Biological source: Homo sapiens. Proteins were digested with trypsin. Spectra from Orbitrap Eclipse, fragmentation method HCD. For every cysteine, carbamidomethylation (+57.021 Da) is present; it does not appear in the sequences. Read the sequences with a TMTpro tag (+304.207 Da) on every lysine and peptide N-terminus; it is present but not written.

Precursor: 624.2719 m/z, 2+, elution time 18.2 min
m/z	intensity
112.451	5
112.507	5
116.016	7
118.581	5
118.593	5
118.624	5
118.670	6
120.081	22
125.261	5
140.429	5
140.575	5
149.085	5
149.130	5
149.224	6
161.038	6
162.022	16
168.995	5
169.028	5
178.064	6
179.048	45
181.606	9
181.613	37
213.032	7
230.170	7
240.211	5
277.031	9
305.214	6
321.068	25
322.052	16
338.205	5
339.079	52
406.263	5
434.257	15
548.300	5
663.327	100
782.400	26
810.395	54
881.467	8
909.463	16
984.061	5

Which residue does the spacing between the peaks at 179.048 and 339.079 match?
Delta = 160.031; match: cysteine (C) with carbamidomethylation (residue mass 160.031).

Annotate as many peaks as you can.
179.048 is y1+ +C; 339.079 is y2+ +C; 434.257 is b1+ +E; 548.300 is b3+ +GG; 663.327 is b4+ +D; 810.395 is b5+ +F; 909.463 is b6+ +V; 161.038 is y1-H2O+; 321.068 is y2-H2O+; 406.263 is a1+; 782.400 is a5+; 881.467 is a6+; 120.081 is immonium F; 305.214 is cleaved tag

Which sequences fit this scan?
EGGDFVCC 0.99

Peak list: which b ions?
b1, b3, b4, b5 and b6.

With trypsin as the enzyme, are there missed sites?
The peptide contains none.

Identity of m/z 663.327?
Assignment for m/z 663.327: b4+, i.e. the first 4 residues (EGGD), charge 1+.

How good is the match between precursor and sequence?
Against the calculated m/z of 624.2714, the error is +0.8 ppm.